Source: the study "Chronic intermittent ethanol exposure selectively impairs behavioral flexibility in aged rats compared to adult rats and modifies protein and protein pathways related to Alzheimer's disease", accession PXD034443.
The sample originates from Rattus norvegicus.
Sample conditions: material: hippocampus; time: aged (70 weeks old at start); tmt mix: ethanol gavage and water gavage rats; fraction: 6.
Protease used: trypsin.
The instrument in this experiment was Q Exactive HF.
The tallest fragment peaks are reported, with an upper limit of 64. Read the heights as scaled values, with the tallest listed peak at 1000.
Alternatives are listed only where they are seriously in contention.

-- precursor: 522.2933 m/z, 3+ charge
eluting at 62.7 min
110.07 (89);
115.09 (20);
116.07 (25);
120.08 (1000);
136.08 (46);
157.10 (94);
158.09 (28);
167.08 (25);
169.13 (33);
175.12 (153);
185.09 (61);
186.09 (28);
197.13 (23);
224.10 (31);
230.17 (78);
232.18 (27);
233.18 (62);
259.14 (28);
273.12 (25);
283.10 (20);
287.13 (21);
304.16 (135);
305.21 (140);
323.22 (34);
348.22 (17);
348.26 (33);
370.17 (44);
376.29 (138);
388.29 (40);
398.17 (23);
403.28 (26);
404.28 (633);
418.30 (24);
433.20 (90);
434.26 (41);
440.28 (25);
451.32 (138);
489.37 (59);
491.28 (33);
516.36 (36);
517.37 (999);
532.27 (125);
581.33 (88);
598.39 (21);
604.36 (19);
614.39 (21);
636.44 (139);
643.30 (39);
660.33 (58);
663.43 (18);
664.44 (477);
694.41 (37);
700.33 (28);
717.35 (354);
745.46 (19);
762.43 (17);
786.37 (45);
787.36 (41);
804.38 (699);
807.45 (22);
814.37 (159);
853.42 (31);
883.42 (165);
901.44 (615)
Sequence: [TMTpro]-VLFPSGQVEER
Match probability: 99%
Modifications: a TMTpro tag on the N-terminus | Elemental formula: C64[13C]7H114N16[15N]2O21 | Calculated mass: 1563.8581 Da | Error: -0.0 ppm | Explained intensity: 82% | Cleavages seen: 10 of 10 | Protein: Similar to putative RNA methyltransferase (Predicted) (Mrm3, A6HGV3) | Species: Rattus norvegicus | Precursor neutral mass: 1563.858 Da
Identified fragments:
110.07 (89) [n/a];
115.09 (20) [n/a];
116.07 (25) [n/a];
120.08 (1000) [imm F];
136.08 (46) [n/a];
157.10 (94) [internal-PS-CO];
158.09 (28) [y1-NH3];
167.08 (25) [internal-PS-H2O];
169.13 (33) [n/a];
175.12 (153) [y1];
185.09 (61) [internal-PS];
186.09 (28) [internal-GQ];
197.13 (23) [n/a];
224.10 (31) [n/a];
230.17 (78) [n/a];
232.18 (27) [n/a];
233.18 (62) [n/a];
259.14 (28) [n/a];
273.12 (25) [internal-SGQ];
283.10 (20) [n/a];
287.13 (21) [y2-NH3];
304.16 (135) [y2];
305.21 (140) [whole tag];
323.22 (34) [n/a];
348.22 (17) [n/a];
348.26 (33) [n/a];
370.17 (44) [internal-PSGQ];
376.29 (138) [a1];
388.29 (40) [n/a];
398.17 (23) [n/a];
403.28 (26) [n/a];
404.28 (633) [b1];
418.30 (24) [n/a];
433.20 (90) [y3];
434.26 (41) [n/a];
440.28 (25) [n/a];
451.32 (138) [n/a];
489.37 (59) [a2];
491.28 (33) [n/a];
516.36 (36) [n/a];
517.37 (999) [b2];
532.27 (125) [y4];
581.33 (88) [n/a];
598.39 (21) [n/a];
604.36 (19) [n/a];
614.39 (21) [n/a];
636.44 (139) [a3];
643.30 (39) [y5-NH3];
660.33 (58) [y5];
663.43 (18) [n/a];
664.44 (477) [b3];
694.41 (37) [n/a];
700.33 (28) [y6-NH3];
717.35 (354) [y6];
745.46 (19) [n/a];
762.43 (17) [n/a];
786.37 (45) [y7-H2O];
787.36 (41) [y7-NH3];
804.38 (699) [y7];
807.45 (22) [n/a];
814.37 (159) [n/a];
853.42 (31) [n/a];
883.42 (165) [y8-H2O];
901.44 (615) [y8]